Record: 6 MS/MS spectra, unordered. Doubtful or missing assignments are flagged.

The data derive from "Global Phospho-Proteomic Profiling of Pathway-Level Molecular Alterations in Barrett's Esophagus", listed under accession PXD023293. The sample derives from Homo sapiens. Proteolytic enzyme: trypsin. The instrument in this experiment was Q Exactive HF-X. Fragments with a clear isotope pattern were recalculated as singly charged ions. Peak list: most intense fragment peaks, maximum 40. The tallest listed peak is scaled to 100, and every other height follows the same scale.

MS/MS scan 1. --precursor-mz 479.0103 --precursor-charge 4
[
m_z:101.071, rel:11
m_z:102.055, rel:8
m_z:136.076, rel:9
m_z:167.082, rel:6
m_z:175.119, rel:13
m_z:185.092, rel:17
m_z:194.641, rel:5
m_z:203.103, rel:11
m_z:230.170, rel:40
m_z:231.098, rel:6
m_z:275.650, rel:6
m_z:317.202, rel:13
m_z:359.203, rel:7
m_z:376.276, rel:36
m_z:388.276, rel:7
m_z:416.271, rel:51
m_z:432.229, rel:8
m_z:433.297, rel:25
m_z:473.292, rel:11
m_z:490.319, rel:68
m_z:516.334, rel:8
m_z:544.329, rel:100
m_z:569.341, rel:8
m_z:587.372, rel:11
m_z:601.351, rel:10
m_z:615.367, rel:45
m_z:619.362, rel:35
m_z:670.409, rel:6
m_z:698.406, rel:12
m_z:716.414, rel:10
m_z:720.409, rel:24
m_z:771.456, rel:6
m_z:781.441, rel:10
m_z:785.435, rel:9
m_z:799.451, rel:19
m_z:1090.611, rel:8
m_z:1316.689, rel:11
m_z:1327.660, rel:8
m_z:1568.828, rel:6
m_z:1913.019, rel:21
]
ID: (tmt)-DSYGGPPRREPLPSR
Certainty: 0.90
Annotation:
[
m_z:101.071, rel:11, label:?
m_z:102.055, rel:8, label:imm E
m_z:136.076, rel:9, label:imm Y
m_z:167.082, rel:6, label:?
m_z:175.119, rel:13, label:y1
m_z:185.092, rel:17, label:?
m_z:194.641, rel:5, label:?
m_z:203.103, rel:11, label:?
m_z:230.170, rel:40, label:intact tag
m_z:231.098, rel:6, label:?
m_z:275.650, rel:6, label:?
m_z:317.202, rel:13, label:a1
m_z:359.203, rel:7, label:y3
m_z:376.276, rel:36, label:?
m_z:388.276, rel:7, label:?
m_z:416.271, rel:51, label:?
m_z:432.229, rel:8, label:b2
m_z:433.297, rel:25, label:?
m_z:473.292, rel:11, label:?
m_z:490.319, rel:68, label:?
m_z:516.334, rel:8, label:?
m_z:544.329, rel:100, label:?
m_z:569.341, rel:8, label:y5
m_z:587.372, rel:11, label:?
m_z:601.351, rel:10, label:?
m_z:615.367, rel:45, label:?
m_z:619.362, rel:35, label:?
m_z:670.409, rel:6, label:?
m_z:698.406, rel:12, label:?
m_z:716.414, rel:10, label:?
m_z:720.409, rel:24, label:?
m_z:771.456, rel:6, label:?
m_z:781.441, rel:10, label:?
m_z:785.435, rel:9, label:?
m_z:799.451, rel:19, label:?
m_z:1090.611, rel:8, label:y9-17
m_z:1316.689, rel:11, label:?
m_z:1327.660, rel:8, label:b10-17
m_z:1568.828, rel:6, label:y14
m_z:1913.019, rel:21, label:precursor
]

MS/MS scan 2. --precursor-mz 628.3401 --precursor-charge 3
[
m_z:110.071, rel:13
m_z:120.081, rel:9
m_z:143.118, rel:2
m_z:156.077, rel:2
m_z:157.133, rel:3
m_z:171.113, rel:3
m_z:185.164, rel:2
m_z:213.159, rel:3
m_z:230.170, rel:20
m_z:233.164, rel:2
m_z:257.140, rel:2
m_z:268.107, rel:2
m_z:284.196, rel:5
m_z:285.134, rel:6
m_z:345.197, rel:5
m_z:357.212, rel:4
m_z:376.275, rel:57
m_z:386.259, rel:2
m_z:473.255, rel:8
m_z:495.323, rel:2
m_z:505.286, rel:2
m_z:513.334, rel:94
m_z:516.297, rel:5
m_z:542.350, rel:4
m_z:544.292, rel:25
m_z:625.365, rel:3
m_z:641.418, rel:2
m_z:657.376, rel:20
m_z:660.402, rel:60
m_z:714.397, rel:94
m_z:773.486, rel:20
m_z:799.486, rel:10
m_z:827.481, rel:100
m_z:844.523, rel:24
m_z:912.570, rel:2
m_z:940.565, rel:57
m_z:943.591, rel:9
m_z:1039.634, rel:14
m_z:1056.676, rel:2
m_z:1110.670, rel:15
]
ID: (tmt)-ALQVMTDFAIQFNR
Certainty: 0.55
Other possibilities: (tmt)-SSTGSM(ox)NVTLFHK(tmt) (0.15)
The fragments do not clearly separate these candidates.
Annotation under the best match:
[
m_z:110.071, rel:13, label:?
m_z:120.081, rel:9, label:imm F
m_z:143.118, rel:2, label:?
m_z:156.077, rel:2, label:?
m_z:157.133, rel:3, label:?
m_z:171.113, rel:3, label:?
m_z:185.164, rel:2, label:?
m_z:213.159, rel:3, label:?
m_z:230.170, rel:20, label:intact tag
m_z:233.164, rel:2, label:?
m_z:257.140, rel:2, label:?
m_z:268.107, rel:2, label:?
m_z:284.196, rel:5, label:?
m_z:285.134, rel:6, label:?
m_z:345.197, rel:5, label:?
m_z:357.212, rel:4, label:?
m_z:376.275, rel:57, label:?
m_z:386.259, rel:2, label:?
m_z:473.255, rel:8, label:?
m_z:495.323, rel:2, label:?
m_z:505.286, rel:2, label:?
m_z:513.334, rel:94, label:?
m_z:516.297, rel:5, label:?
m_z:542.350, rel:4, label:b3
m_z:544.292, rel:25, label:?
m_z:625.365, rel:3, label:?
m_z:641.418, rel:2, label:b4
m_z:657.376, rel:20, label:?
m_z:660.402, rel:60, label:?
m_z:714.397, rel:94, label:?
m_z:773.486, rel:20, label:?
m_z:799.486, rel:10, label:?
m_z:827.481, rel:100, label:?
m_z:844.523, rel:24, label:?
m_z:912.570, rel:2, label:?
m_z:940.565, rel:57, label:?
m_z:943.591, rel:9, label:?
m_z:1039.634, rel:14, label:?
m_z:1056.676, rel:2, label:?
m_z:1110.670, rel:15, label:?
]

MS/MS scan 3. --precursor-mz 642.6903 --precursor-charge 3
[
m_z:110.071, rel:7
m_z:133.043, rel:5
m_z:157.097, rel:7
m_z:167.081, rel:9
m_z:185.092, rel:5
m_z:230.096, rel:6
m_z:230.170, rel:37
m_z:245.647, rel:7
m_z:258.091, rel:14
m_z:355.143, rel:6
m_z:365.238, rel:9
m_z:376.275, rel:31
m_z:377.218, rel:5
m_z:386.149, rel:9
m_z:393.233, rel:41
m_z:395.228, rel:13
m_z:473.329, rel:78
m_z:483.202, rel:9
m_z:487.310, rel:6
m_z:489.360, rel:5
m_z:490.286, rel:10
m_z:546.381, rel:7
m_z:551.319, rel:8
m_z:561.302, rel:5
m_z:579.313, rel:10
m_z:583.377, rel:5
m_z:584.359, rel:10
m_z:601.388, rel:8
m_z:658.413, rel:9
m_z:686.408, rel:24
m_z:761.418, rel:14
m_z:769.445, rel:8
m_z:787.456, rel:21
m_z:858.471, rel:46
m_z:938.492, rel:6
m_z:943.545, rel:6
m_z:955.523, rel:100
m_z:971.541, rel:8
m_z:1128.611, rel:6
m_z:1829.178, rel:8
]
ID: (tmt)-YPPVTPSPPC(cam)QPK(tmt)
Certainty: 0.99
Annotation:
[
m_z:110.071, rel:7, label:?
m_z:133.043, rel:5, label:imm C(cam)
m_z:157.097, rel:7, label:int PS-28
m_z:167.081, rel:9, label:int PS-18
m_z:185.092, rel:5, label:int PS
m_z:230.096, rel:6, label:int PC(cam)-28
m_z:230.170, rel:37, label:intact tag
m_z:245.647, rel:7, label:?
m_z:258.091, rel:14, label:int PC(cam)
m_z:355.143, rel:6, label:int PPC(cam)
m_z:365.238, rel:9, label:a1
m_z:376.275, rel:31, label:y1
m_z:377.218, rel:5, label:?
m_z:386.149, rel:9, label:int PC(cam)Q
m_z:393.233, rel:41, label:b1
m_z:395.228, rel:13, label:int PPVT
m_z:473.329, rel:78, label:y2
m_z:483.202, rel:9, label:int PPC(cam)Q
m_z:487.310, rel:6, label:?
m_z:489.360, rel:5, label:?
m_z:490.286, rel:10, label:b2
m_z:546.381, rel:7, label:?
m_z:551.319, rel:8, label:?
m_z:561.302, rel:5, label:y8-18(2+)
m_z:579.313, rel:10, label:int PPVTPS
m_z:583.377, rel:5, label:y3-18
m_z:584.359, rel:10, label:y3-17
m_z:601.388, rel:8, label:y3
m_z:658.413, rel:9, label:a4
m_z:686.408, rel:24, label:b4
m_z:761.418, rel:14, label:y4
m_z:769.445, rel:8, label:b5-18
m_z:787.456, rel:21, label:b5
m_z:858.471, rel:46, label:y5
m_z:938.492, rel:6, label:y6-17
m_z:943.545, rel:6, label:a7
m_z:955.523, rel:100, label:y6
m_z:971.541, rel:8, label:b7
m_z:1128.611, rel:6, label:?
m_z:1829.178, rel:8, label:?
]

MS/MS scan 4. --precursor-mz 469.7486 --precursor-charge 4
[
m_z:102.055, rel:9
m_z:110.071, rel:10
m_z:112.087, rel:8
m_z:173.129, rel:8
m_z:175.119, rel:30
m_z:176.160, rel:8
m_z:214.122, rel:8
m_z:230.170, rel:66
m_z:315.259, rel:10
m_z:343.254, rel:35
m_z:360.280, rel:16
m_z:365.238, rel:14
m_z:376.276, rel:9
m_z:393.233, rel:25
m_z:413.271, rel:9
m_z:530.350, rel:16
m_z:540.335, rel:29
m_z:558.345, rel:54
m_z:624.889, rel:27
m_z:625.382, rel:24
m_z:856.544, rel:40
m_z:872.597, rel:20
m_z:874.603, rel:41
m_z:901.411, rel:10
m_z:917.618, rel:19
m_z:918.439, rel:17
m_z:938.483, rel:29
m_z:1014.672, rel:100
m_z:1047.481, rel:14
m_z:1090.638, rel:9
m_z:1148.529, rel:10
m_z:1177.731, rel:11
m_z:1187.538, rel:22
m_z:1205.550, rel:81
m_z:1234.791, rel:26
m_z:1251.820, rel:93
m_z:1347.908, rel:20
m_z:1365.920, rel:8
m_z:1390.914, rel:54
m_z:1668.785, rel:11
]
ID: (tmt)-LQSIGTENTEENRR
Certainty: 0.99
Annotation:
[
m_z:102.055, rel:9, label:imm E
m_z:110.071, rel:10, label:?
m_z:112.087, rel:8, label:imm R-17
m_z:173.129, rel:8, label:?
m_z:175.119, rel:30, label:y1
m_z:176.160, rel:8, label:?
m_z:214.122, rel:8, label:?
m_z:230.170, rel:66, label:intact tag
m_z:315.259, rel:10, label:a1
m_z:343.254, rel:35, label:b1
m_z:360.280, rel:16, label:?
m_z:365.238, rel:14, label:?
m_z:376.276, rel:9, label:?
m_z:393.233, rel:25, label:?
m_z:413.271, rel:9, label:?
m_z:530.350, rel:16, label:a3
m_z:540.335, rel:29, label:b3-18
m_z:558.345, rel:54, label:b3
m_z:624.889, rel:27, label:?
m_z:625.382, rel:24, label:?
m_z:856.544, rel:40, label:?
m_z:872.597, rel:20, label:?
m_z:874.603, rel:41, label:?
m_z:901.411, rel:10, label:y7-17
m_z:917.618, rel:19, label:?
m_z:918.439, rel:17, label:y7
m_z:938.483, rel:29, label:precursor(2+)
m_z:1014.672, rel:100, label:?
m_z:1047.481, rel:14, label:y8
m_z:1090.638, rel:9, label:?
m_z:1148.529, rel:10, label:y9
m_z:1177.731, rel:11, label:?
m_z:1187.538, rel:22, label:y10-18
m_z:1205.550, rel:81, label:y10
m_z:1234.791, rel:26, label:?
m_z:1251.820, rel:93, label:?
m_z:1347.908, rel:20, label:?
m_z:1365.920, rel:8, label:?
m_z:1390.914, rel:54, label:?
m_z:1668.785, rel:11, label:?
]

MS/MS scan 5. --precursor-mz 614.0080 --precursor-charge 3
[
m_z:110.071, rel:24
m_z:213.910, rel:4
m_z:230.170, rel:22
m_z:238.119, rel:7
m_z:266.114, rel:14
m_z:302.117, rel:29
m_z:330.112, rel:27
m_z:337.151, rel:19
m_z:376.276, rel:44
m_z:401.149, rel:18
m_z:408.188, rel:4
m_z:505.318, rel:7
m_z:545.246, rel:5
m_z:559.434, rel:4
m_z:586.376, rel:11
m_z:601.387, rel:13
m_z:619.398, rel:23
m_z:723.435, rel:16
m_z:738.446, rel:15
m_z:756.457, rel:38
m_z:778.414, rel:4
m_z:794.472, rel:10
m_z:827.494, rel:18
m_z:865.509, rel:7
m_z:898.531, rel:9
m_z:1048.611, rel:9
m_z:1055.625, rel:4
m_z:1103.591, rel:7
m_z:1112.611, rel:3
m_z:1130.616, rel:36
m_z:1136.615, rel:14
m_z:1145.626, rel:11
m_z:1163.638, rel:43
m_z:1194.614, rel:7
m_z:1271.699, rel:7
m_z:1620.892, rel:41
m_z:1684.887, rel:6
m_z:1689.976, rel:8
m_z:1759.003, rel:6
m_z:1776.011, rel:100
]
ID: (tmt)-K(tmt)AM(ox)EGAGTDEK(tmt)
Certainty: 0.90
Annotation:
[
m_z:110.071, rel:24, label:?
m_z:213.910, rel:4, label:?
m_z:230.170, rel:22, label:intact tag
m_z:238.119, rel:7, label:?
m_z:266.114, rel:14, label:?
m_z:302.117, rel:29, label:?
m_z:330.112, rel:27, label:?
m_z:337.151, rel:19, label:?
m_z:376.276, rel:44, label:y1
m_z:401.149, rel:18, label:?
m_z:408.188, rel:4, label:?
m_z:505.318, rel:7, label:y2
m_z:545.246, rel:5, label:?
m_z:559.434, rel:4, label:a1
m_z:586.376, rel:11, label:?
m_z:601.387, rel:13, label:?
m_z:619.398, rel:23, label:?
m_z:723.435, rel:16, label:?
m_z:738.446, rel:15, label:?
m_z:756.457, rel:38, label:?
m_z:778.414, rel:4, label:y5
m_z:794.472, rel:10, label:?
m_z:827.494, rel:18, label:?
m_z:865.509, rel:7, label:?
m_z:898.531, rel:9, label:?
m_z:1048.611, rel:9, label:?
m_z:1055.625, rel:4, label:b7-64
m_z:1103.591, rel:7, label:?
m_z:1112.611, rel:3, label:?
m_z:1130.616, rel:36, label:?
m_z:1136.615, rel:14, label:?
m_z:1145.626, rel:11, label:?
m_z:1163.638, rel:43, label:?
m_z:1194.614, rel:7, label:?
m_z:1271.699, rel:7, label:b9-64
m_z:1620.892, rel:41, label:?
m_z:1684.887, rel:6, label:?
m_z:1689.976, rel:8, label:?
m_z:1759.003, rel:6, label:?
m_z:1776.011, rel:100, label:?
]

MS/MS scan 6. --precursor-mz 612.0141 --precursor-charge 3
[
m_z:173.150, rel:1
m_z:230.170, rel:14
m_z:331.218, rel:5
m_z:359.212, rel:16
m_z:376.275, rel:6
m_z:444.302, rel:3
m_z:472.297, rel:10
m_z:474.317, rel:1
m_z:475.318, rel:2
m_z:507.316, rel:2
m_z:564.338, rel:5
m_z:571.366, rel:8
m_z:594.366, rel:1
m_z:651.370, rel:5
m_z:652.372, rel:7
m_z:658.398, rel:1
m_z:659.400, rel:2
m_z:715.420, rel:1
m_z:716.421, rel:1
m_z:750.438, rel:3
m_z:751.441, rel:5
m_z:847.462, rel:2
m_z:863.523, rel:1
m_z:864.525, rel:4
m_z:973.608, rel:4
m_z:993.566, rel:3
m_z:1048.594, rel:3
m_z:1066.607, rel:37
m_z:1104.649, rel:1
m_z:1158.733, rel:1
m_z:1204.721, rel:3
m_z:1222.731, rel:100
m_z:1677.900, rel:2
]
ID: (tmt)-QK(tmt)EM(ox)LQAQLDR
Certainty: 0.40
Other possibilities: (tmt)-K(tmt)ATVDMLQAEGGR (0.15)
The fragments do not clearly separate these candidates.
Annotation under the best match:
[
m_z:173.150, rel:1, label:?
m_z:230.170, rel:14, label:intact tag
m_z:331.218, rel:5, label:?
m_z:359.212, rel:16, label:?
m_z:376.275, rel:6, label:?
m_z:444.302, rel:3, label:?
m_z:472.297, rel:10, label:?
m_z:474.317, rel:1, label:?
m_z:475.318, rel:2, label:?
m_z:507.316, rel:2, label:?
m_z:564.338, rel:5, label:?
m_z:571.366, rel:8, label:?
m_z:594.366, rel:1, label:?
m_z:651.370, rel:5, label:?
m_z:652.372, rel:7, label:b7(2+)
m_z:658.398, rel:1, label:?
m_z:659.400, rel:2, label:?
m_z:715.420, rel:1, label:?
m_z:716.421, rel:1, label:?
m_z:750.438, rel:3, label:?
m_z:751.441, rel:5, label:?
m_z:847.462, rel:2, label:?
m_z:863.523, rel:1, label:?
m_z:864.525, rel:4, label:?
m_z:973.608, rel:4, label:?
m_z:993.566, rel:3, label:?
m_z:1048.594, rel:3, label:?
m_z:1066.607, rel:37, label:?
m_z:1104.649, rel:1, label:b5
m_z:1158.733, rel:1, label:?
m_z:1204.721, rel:3, label:?
m_z:1222.731, rel:100, label:?
m_z:1677.900, rel:2, label:?
]